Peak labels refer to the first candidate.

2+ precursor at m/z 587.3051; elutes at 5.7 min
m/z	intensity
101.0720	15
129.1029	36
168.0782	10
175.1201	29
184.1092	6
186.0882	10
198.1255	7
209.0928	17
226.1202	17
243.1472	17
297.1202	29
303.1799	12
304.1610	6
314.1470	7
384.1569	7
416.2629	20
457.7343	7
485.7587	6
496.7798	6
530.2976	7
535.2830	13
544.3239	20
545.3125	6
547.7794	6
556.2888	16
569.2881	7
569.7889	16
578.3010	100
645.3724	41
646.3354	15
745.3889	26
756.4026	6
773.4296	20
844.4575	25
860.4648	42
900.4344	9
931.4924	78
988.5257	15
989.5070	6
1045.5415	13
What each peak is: 175.12 -> y1 +R | 303.18 -> y2 +Q | 416.26 -> y3 +L | 544.32 -> y4 +Q | 645.37 -> y5 +T | 773.43 -> y6 +Q | 860.46 -> y7 +S | 988.53 -> y8 +Q | 1045.54 -> y9 +G | 186.09 -> b2 +QG | 314.15 -> b3 +Q | 756.40 -> y6-NH3 | 485.76 -> y8-H2O 2+ | 168.08 -> b2-H2O | 297.12 -> b3-NH3 | 384.16 -> b4-NH3 | 101.07 -> a1 | 578.30 -> precursor-H2O 2+
Best hit: QGQSQTQLQR
Posterior probability: 99%
Molecular formula: C46H80N18O18
Precursor error: +5.0 ppm
Explained intensity: 54%
Bonds covered: 9 of 9
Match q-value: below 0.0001
Species: Acididesulfobacillus acetoxydans
Neutral mass: 1172.596 Da

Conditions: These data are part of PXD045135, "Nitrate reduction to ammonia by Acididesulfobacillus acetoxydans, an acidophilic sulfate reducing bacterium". Sample species: Acididesulfobacillus acetoxydans. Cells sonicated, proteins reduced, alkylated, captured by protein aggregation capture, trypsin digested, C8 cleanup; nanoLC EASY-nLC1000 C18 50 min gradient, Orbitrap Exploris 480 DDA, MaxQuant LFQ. Sample details: strain: DSM 29876; material: cells; medium: anoxic basal medium with glycerol and yeast extract; time: mid-exponential phase; treatment: nitrate as electron acceptor (20 mM nitrate). Protein cleavage by trypsin. Acquisition: HCD on Orbitrap Exploris 480.